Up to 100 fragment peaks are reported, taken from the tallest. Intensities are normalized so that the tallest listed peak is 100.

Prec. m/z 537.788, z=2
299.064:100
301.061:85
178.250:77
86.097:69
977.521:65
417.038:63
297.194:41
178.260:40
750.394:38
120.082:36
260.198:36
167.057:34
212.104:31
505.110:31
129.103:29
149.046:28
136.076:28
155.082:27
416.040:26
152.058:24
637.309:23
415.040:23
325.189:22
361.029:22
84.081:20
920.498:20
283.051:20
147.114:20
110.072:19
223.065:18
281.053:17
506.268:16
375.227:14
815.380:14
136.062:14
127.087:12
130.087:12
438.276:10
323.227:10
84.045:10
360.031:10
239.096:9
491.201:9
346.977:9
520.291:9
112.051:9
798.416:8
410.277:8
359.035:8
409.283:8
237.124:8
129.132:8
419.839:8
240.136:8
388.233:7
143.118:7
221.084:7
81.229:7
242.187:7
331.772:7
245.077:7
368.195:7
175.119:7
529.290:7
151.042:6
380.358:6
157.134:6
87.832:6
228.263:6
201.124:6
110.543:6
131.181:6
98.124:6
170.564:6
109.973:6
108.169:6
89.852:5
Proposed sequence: PGGILMMDLK, near certain, 99%
Modified residues: none | Molecular formula: C47H83N11O13S2 | Monoisotopic mass: 1073.5613 Da | Cleavages seen: 9 of 9 | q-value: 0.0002 | Residues whose order the peaks leave open: none
Ions assigned:
84.081,K-NH3 immonium
86.097,L/I immonium
127.087,a2
129.103,y1-H2O
130.087,y1-NH3
147.114,y1
155.082,b2
212.104,b3
242.187,y2-H2O
260.198,y2
297.194,a4
325.189,b4
375.227,y3
410.277,a5
438.276,b5
491.201,internal LMMD
506.268,y4
637.309,y5
750.394,y6
815.380,b8
920.498,y8
977.521,y9

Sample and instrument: Species: Homo sapiens. The study examines how ACAD10 and ACAD11 metabolize 4-hydroxy fatty acids and how ACAD10 is internally cleaved during maturation. This dataset contains proteomic analysis of HA-tagged ACAD10 pulled down from HepG2 cells, used to map the internal cleavage site of ACAD10 by searching with trypsin or GluC (semi-specific) digestion settings. Conditions of this sample: material: cell lysate affinity pull-down; extract: anti-HA pull-down. The peptides come from proteins digested with trypsin. The spectra come from Orbitrap Fusion Lumos, and fragmentation was by HCD.